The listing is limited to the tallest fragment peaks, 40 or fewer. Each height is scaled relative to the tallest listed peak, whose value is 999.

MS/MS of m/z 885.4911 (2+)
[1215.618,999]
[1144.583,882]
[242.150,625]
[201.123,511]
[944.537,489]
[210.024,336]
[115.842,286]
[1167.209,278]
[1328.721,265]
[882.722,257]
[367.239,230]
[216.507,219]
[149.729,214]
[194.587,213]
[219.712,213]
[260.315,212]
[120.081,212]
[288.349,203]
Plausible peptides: {"SLLQLAAEAAELADKAR": "fairly confident, 90%"}
PTMs: none; Calculated mass: 1768.9683 Da; Share of listed intensity explained: 40%; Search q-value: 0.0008; Neutral mass: 1768.968 Da
Assignments: y11 1144.583, y12 1215.618, y13 1328.721, b2 201.123

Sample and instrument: The digestion used trypsin. Spectra from Orbitrap Fusion. These are deconvoluted peaks, so an ion of higher charge, the precursor included, can appear at its 1+ m/z.